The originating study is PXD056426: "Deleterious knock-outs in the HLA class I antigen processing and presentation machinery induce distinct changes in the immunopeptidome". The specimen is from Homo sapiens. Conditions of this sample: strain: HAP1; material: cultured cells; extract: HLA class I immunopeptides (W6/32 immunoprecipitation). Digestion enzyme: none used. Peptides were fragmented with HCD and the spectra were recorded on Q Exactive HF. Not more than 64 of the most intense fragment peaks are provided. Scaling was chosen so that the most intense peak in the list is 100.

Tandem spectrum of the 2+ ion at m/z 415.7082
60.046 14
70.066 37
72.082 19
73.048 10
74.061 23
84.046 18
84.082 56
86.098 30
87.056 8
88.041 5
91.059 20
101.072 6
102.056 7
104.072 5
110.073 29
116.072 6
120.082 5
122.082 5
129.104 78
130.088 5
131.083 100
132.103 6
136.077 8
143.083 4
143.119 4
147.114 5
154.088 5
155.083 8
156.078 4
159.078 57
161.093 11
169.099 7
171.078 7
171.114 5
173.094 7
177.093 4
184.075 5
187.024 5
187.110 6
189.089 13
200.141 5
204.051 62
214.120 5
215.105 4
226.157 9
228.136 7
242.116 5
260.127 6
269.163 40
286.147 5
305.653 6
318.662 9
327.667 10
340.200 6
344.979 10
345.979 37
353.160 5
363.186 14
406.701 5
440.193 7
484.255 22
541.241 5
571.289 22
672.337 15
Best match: SATSGSAHL (prob. 0.99)
PTMs: none
Molecular formula: C33H55N11O14
Intensity explained: 43%
Bond coverage: 7 of 8
Neutral mass: 829.402 Da
Residues whose order the peaks leave open: S1-A2
Fragment assignments: 132.103 (y1 +L), 269.163 (y2 +H), 340.200 (y3 +A), 214.120 (y4++ +S), 484.255 (y5 +G), 571.289 (y6 +S), 286.147 (y6++), 672.337 (y7 +T), 159.078 (b2 +SA), 260.127 (b3 +T), 327.667 (y7-H2O++), 363.186 (y8-H2O++), 242.116 (b3-H2O), 60.046 (a1), 131.083 (a2), 406.701 (precursor-H2O++), 353.160 (int GSAH), 74.061 (Imm-T), 86.098 (Imm-L/I), 110.073 (Imm-H)